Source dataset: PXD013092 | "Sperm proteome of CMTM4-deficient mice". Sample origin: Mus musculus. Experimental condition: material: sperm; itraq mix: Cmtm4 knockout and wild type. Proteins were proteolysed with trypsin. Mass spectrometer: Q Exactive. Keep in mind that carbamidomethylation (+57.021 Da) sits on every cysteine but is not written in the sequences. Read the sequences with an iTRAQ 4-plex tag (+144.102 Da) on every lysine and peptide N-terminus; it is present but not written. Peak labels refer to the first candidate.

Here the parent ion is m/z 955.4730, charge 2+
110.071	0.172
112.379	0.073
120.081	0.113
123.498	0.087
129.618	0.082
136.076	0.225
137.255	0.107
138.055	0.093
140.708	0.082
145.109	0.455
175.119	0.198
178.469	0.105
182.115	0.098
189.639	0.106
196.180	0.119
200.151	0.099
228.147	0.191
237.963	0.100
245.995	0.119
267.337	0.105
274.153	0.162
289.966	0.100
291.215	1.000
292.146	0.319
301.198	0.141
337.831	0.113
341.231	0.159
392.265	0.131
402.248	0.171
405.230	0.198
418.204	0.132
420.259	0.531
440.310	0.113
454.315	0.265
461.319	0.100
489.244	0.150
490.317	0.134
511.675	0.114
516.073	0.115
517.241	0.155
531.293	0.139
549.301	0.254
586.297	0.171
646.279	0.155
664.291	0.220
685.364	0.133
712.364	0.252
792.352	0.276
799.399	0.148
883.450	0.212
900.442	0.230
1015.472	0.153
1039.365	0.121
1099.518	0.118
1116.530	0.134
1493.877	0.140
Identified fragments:
120.081 → imm(F)
136.076 → imm(Y)
145.109 → tag ion
291.215 → y1
292.146 → b1
341.231 → b2-CH4SO
402.248 → y2-H2O
405.230 → b2
420.259 → y2
454.315 → b3-CH4SO
490.317 → a3
531.293 → y3-H2O
549.301 → y3
712.364 → y4
799.399 → y5
900.442 → y6
1015.472 → y7
1116.530 → y8
Best hit: M(+15.99)LLEFTDTSYEEK (99%)
Modifications: oxidation on M1
Chemical formula: C79[13C]6H132N16[15N]2O29S
Explained intensity: 49%
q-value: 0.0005
Taxon: Mus musculus
Order not fixed by the main ion series: L3-F5